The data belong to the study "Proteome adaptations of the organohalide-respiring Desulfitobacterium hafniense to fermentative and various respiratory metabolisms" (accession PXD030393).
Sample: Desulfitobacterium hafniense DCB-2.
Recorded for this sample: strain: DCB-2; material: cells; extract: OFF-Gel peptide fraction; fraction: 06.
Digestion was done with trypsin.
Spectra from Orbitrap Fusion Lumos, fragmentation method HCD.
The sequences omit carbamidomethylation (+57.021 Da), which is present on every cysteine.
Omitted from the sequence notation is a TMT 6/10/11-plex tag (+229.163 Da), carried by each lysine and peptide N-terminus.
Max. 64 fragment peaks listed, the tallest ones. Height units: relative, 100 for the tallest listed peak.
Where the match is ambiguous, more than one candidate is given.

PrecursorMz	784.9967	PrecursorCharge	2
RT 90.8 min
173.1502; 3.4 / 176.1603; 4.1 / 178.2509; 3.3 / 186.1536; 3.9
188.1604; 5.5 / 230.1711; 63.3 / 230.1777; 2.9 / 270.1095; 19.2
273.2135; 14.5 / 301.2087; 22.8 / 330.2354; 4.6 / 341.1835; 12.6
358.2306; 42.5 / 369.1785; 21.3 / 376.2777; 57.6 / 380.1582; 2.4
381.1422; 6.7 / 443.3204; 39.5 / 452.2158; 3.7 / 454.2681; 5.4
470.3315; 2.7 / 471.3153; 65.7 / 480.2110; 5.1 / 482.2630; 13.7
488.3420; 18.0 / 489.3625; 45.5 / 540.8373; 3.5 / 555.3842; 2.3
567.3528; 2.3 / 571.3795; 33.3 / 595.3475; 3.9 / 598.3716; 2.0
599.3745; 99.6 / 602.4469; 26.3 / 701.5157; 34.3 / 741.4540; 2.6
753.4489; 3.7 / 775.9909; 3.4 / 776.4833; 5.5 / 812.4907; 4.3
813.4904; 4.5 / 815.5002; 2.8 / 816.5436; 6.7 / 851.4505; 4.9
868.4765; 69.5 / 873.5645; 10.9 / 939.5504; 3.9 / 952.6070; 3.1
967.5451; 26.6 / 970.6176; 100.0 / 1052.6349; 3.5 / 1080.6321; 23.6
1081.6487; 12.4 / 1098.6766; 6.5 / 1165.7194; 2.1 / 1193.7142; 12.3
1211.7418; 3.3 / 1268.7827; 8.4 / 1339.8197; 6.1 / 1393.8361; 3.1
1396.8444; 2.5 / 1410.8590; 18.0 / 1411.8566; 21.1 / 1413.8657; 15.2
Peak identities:
230.1711	tag ion
270.1095	PGD internal
273.2135	a1
301.2087	b1
330.2354	a2
358.2306	b2
369.1785	PGDV internal
376.2777	y1
443.3204	a3
471.3153	b3
482.2630	PGDVI internal
489.3625	y2
540.8373	y8-H2O^2
571.3795	a4
595.3475	PGDVII internal
599.3745	b4
602.4469	y3
701.5157	y4
753.4489	b6
775.9909	parent-H2O^2
776.4833	parent-NH3^2
816.5436	y5
851.4505	b7-NH3
868.4765	b7
873.5645	y6
939.5504	a8
952.6070	y7-H2O
967.5451	b8
970.6176	y7
1052.6349	a9
1080.6321	b9
1081.6487	y8-NH3
1098.6766	y8
1165.7194	a10
1193.7142	b10
1268.7827	y10
Proposed peptide: AGLQPGDVIIK (99%)
Mods: only the fixed ones; Theoretical neutral mass: 1567.9703 Da; Precursor error: +5.4 ppm; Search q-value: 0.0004; From protein: Carboxyl-terminal protease (Dhaf_4739, B8FYY2); Neutral mass: 1567.979 Da